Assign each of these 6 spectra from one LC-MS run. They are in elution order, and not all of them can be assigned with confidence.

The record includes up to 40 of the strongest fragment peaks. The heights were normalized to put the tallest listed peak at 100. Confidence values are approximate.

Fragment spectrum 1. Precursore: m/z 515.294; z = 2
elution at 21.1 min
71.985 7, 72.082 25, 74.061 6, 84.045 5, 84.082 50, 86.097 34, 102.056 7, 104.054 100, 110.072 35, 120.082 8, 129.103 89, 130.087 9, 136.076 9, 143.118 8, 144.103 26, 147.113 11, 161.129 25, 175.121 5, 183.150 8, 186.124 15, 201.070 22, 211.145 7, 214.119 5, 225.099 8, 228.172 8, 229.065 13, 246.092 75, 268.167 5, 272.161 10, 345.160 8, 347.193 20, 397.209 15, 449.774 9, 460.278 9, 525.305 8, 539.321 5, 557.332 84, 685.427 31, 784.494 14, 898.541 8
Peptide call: MNVKPLGE(me)K
Confidence: 85%
Could also be: MNVKPLGEK(me) - 5%
Peak labels, assuming the first:
m/z 72.08: immonium V
m/z 84.08: immonium K-NH3
m/z 86.10: immonium L/I
m/z 104.05: immonium M
m/z 129.10: y1-H2O
m/z 130.09: y1-NH3
m/z 147.11: y1
m/z 183.15: internal PL-CO
m/z 186.12: internal NV-CO
m/z 211.15: internal PL
m/z 214.12: internal NV
m/z 228.17: internal VK
m/z 229.07: b2-NH3
m/z 246.09: b2
m/z 268.17: internal PLG
m/z 272.16: y2-H2O
m/z 345.16: b3
m/z 347.19: y3
m/z 449.77: y8^2+
m/z 460.28: y4
m/z 539.32: y5-H2O
m/z 557.33: y5
m/z 685.43: y6
m/z 784.49: y7
m/z 898.54: y8

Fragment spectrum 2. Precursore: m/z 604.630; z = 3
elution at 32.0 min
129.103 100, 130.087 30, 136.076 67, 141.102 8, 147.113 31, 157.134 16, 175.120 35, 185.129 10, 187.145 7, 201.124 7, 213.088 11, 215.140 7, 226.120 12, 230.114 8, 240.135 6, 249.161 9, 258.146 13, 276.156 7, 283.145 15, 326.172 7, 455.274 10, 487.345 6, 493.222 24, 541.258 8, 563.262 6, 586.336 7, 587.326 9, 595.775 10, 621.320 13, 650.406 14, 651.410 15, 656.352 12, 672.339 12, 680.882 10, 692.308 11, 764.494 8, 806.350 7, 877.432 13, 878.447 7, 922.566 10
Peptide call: YRNEENKPDLFEEK isolated at M+1
Confidence: 90%
Peak labels:
m/z 129.10: y1-H2O
m/z 130.09: y1-NH3
m/z 136.08: immonium Y
m/z 147.11: y1
m/z 258.15: y2-H2O
m/z 276.16: y2
m/z 326.17: internal PDL
m/z 563.26: b4
m/z 692.31: b5
m/z 806.35: b6
m/z 877.43: y7

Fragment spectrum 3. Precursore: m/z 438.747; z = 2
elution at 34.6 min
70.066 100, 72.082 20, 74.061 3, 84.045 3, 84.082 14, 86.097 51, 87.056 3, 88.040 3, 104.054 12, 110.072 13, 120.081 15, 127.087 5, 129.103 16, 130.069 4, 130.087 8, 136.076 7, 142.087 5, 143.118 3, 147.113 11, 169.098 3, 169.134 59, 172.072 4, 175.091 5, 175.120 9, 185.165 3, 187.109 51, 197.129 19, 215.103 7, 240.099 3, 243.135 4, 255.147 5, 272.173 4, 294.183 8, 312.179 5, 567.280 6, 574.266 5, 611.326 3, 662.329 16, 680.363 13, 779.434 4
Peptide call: PVLEGSFK
Confidence: 99%
Peak labels:
m/z 70.07: immonium P
m/z 72.08: immonium V
m/z 84.05: immonium E-H2O
m/z 84.08: immonium K-NH3
m/z 86.10: immonium L/I
m/z 120.08: immonium F
m/z 129.10: y1-H2O
m/z 130.09: y1-NH3
m/z 147.11: y1
m/z 169.13: a2
m/z 197.13: b2
m/z 243.14: internal LE
m/z 294.18: y2
m/z 567.28: y5
m/z 680.36: y6
m/z 779.43: y7

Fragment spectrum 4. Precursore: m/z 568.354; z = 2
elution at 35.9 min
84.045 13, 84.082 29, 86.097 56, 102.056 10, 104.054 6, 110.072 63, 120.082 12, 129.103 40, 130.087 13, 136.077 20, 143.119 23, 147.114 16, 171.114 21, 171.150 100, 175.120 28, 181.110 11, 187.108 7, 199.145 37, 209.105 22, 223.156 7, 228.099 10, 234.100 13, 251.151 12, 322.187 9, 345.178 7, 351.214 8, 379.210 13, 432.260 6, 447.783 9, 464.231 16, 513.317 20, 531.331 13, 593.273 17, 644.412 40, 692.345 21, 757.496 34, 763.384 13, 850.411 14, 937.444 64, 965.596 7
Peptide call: AVAHLLVATAR(me)
Confidence: 25%
Could also be: something else - 75%
Peak labels:
m/z 86.10: immonium L/I
m/z 110.07: immonium H
m/z 143.12: a2
m/z 171.11: b2
m/z 322.19: internal AHL
m/z 351.21: a4
m/z 379.21: b4
m/z 432.26: y4
m/z 447.78: y8^2+
m/z 513.32: y5-H2O
m/z 531.33: y5
m/z 644.41: y6
m/z 757.50: y7
m/z 965.60: y9

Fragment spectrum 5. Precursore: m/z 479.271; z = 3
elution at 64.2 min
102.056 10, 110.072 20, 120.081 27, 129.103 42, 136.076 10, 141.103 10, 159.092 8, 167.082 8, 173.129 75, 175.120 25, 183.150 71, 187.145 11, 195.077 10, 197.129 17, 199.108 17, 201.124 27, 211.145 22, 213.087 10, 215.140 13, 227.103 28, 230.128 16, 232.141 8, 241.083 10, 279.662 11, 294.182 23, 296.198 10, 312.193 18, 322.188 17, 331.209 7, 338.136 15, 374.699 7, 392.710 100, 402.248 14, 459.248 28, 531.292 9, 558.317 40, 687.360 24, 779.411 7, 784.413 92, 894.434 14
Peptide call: LSLVKDTFEAVGR isolated at M+1
Confidence: 99%
Peak labels:
m/z 102.06: immonium E
m/z 120.08: immonium F
m/z 173.13: a2
m/z 175.12: y1
m/z 201.12: b2
m/z 232.14: y2
m/z 296.20: b3-H2O
m/z 331.21: y3
m/z 402.25: y4
m/z 531.29: y5
m/z 779.41: y7
m/z 894.43: y8

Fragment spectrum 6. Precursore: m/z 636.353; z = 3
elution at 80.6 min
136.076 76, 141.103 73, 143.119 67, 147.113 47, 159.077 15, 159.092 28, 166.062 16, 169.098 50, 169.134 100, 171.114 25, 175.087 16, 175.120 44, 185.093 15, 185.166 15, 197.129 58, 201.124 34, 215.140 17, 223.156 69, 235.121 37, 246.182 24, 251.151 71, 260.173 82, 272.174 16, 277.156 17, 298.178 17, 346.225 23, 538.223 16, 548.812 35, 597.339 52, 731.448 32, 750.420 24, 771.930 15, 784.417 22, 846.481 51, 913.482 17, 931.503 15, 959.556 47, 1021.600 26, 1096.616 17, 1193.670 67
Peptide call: PAPVTTFPHLDATIALSR
Confidence: 90%
Peak labels:
m/z 141.10: a2
m/z 169.10: b2
m/z 175.12: y1
m/z 298.18: internal PVT
m/z 548.81: y10^2+
m/z 597.34: y11^2+
m/z 731.45: y7
m/z 846.48: y8
m/z 959.56: y9
m/z 1096.62: y10
m/z 1193.67: y11

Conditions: The study's record names Candidatus Kuenenia stuttgartensis and Candidatus Brocadia sapporoensis. Conditions of this sample: material: enrichment culture biomass. Proteolysis: trypsin. Which instrument and fragmentation? Q Exactive and HCD.